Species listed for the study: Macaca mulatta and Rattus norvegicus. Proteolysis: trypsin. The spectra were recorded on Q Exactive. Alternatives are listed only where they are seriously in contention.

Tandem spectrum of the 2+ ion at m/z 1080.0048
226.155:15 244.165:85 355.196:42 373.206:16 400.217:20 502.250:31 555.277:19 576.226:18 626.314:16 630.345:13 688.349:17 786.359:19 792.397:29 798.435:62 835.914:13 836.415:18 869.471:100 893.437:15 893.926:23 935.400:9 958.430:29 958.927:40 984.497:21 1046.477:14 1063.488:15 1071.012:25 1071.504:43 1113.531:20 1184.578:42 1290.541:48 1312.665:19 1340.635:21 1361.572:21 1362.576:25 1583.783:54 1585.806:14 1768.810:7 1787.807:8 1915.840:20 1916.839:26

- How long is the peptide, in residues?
  Length: 21 residues.

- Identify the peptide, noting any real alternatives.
  ASTDNSPSSKAEDAPAKEEPK
Assignment confidence: very high

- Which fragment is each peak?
  869.471 = y8, 244.165 = y2, 798.435 = y7, 1583.783 = y15, 1290.541 = b13, 1071.504 = precursor-NH3^2+, 355.196 = y3-H2O, 1184.578 = y11, 958.927 = b19^2+ isotope, 502.250 = y4, 792.397 = y15^2+, 958.430 = b19^2+, 1916.839 = b19 isotope, 1362.576 = b14 isotope, 1071.012 = precursor-H2O^2+, 1361.572 = b14, 984.497 = y9, 1915.840 = b19, 400.217 = int(PSSK), 1113.531 = y10, 1312.665 = y12, 555.277 = int(PAKEE), 836.415 = y16^2+ isotope, 576.226 = b6, 373.206 = y3, 226.155 = y2-H2O, 1046.477 = b11, 835.914 = y16^2+, 630.345 = y5, 1768.810 = b18-H2O

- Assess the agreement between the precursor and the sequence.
  The error is -3.5 ppm relative to the theoretical m/z of 1080.0086.